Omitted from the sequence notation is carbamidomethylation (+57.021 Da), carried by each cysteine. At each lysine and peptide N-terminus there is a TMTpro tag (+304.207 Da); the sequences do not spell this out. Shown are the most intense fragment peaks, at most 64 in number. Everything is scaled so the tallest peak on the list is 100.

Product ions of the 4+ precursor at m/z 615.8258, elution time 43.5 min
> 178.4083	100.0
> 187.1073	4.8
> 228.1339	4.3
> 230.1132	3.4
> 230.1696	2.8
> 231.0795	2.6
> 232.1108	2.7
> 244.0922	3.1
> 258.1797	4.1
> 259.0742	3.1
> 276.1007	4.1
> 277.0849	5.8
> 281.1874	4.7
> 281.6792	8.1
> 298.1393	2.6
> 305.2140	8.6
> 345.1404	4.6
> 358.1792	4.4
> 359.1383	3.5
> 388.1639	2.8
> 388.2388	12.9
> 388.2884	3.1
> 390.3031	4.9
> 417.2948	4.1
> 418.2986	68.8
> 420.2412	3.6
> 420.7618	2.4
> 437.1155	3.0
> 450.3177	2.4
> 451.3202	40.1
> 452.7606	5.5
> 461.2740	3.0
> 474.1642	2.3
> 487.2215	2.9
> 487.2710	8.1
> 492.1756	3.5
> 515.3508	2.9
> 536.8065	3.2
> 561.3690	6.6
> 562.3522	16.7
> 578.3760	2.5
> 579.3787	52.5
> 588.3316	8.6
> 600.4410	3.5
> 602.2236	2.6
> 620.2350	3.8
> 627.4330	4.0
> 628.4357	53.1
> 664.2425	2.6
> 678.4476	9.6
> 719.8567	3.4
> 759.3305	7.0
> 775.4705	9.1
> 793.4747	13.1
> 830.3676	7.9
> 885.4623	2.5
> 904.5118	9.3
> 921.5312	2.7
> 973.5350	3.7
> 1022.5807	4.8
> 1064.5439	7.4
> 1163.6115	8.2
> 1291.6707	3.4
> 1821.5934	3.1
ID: LPLM[Oxidation]ECVQM[Oxidation]TQDVQK (very strong, 99%)
Elemental formula: C92[13C]14H180N22[15N]4O33S3; Calculated mass: 2459.2719 Da; Precursor error: +0.9 ppm; Bond coverage: 14 of 14; Species: Homo sapiens; Residues whose order the peaks leave open: none
Fragment matches: y(1) (451.3202), y(2) (579.3787), y(3) (678.4476), y(4) (793.4747), y(5) (921.5312), y(5)(2+) (461.2740), y(6) (1022.5807), b(1) (418.2986), b(2) (515.3508), b(3) (628.4357), b(4) (775.4705), b(5) (904.5118), b(6) (1064.5439), b(7) (1163.6115), b(8) (1291.6707), y(2)-H2O (561.3690), y(2)-NH3 (562.3522), y(2)-NH3(2+) (281.6792), y(4)-H2O(2+) (388.2388), y(5)-NH3(2+) (452.7606), a(1) (390.3031), a(3) (600.4410), internal-VQ (228.1339), internal-TQ (230.1132), internal-QD (244.0922), internal-M[Oxidation]E-H2O (259.0742), internal-QM[Oxidation] (276.1007), internal-M[Oxidation]E (277.0849), internal-TQD (345.1404), internal-PLM[Oxidation] (358.1792), internal-CVQ (388.1639), internal-M[Oxidation]EC (437.1155), internal-PLM[Oxidation]E (487.2215), internal-M[Oxidation]TQD (492.1756), intact tag (305.2140)

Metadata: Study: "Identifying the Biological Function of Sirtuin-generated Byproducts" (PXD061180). Sample source (organism): Homo sapiens. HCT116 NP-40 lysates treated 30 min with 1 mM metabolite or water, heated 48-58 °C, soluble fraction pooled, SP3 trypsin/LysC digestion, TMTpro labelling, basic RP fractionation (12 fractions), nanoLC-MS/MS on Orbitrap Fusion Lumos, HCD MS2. Experimental condition: strain: HCT116; material: cell lysate; extract: soluble fraction after 48-58 °C heat gradient; multiplexed treatments: water control, O-acetyl-ADP-ribose, ADP-ribose, nicotinamide, NAD, AMP (1 mM each). The proteins were cleaved with trypsin. Fragmentation by HCD; spectra measured on Orbitrap Fusion Lumos.